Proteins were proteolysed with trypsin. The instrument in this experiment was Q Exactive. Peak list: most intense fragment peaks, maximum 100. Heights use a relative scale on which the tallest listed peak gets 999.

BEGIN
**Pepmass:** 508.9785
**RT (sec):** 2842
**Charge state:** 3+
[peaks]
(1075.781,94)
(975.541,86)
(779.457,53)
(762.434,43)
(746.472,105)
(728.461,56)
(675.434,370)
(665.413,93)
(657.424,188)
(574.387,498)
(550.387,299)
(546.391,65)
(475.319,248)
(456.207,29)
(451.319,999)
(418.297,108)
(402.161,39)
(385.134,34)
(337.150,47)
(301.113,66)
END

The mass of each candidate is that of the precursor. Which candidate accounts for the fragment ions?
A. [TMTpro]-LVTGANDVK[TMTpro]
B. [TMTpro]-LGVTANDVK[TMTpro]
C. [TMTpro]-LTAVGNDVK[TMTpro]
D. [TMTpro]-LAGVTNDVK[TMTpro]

The answer is B, [TMTpro]-LGVTANDVK[TMTpro].

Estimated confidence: 99%
Peak annotations:
| m/z | ion |
|---|---|
| 451.319 | y1 |
| 550.387 | y2 |
| 665.413 | y3 |
| 779.457 | y4 |
| 418.297 | b1 |
| 475.319 | b2 |
| 574.387 | b3 |
| 675.434 | b4 |
| 746.472 | b5 |
| 975.541 | b7 |
| 762.434 | y4-17 |
| 657.424 | b4-18 |
| 728.461 | b5-18 |
| 546.391 | a3 |
| 301.113 | internal-AND |
| 402.161 | internal-TAND |